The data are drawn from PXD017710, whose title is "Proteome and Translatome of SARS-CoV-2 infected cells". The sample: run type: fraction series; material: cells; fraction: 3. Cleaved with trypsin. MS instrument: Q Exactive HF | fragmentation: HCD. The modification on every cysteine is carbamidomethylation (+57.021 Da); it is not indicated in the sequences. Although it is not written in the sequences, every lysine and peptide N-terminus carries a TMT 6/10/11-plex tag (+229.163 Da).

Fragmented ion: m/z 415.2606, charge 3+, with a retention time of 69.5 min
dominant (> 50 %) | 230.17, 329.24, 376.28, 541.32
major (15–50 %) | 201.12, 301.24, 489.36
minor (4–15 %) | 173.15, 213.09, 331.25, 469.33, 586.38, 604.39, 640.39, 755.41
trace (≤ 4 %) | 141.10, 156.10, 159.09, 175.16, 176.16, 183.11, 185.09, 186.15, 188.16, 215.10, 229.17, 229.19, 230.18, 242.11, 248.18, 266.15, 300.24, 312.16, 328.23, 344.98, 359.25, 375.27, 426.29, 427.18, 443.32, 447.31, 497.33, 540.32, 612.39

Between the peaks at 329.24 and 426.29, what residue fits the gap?
Spacing 97.05 -> proline (P), residue mass 97.05.

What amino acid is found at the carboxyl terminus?
K, that is, lysine.

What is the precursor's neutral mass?
The m/z less the proton mass (1.00728), all multiplied by 3, is 1242.760 Da.

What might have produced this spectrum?
VPDVDIK [high]

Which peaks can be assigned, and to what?
ion	m/z
internal-PD-CO	185.09
internal-PD	213.09
internal-DV	215.10
cleaved tag	230.17
a1	301.24
internal-PDV	312.16
b1	329.24
y1-NH3	359.25
y1	376.28
b2	426.29
internal-PDVD	427.18
y2	489.36
b3	541.32
y3-H2O	586.38
y3	604.39
a4	612.39
b4	640.39
b5	755.41

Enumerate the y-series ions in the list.
y1, y2 and y3.

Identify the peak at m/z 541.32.
The m/z 541.32 peak is b3, meaning the first 3 residues (VPD), charge 1+.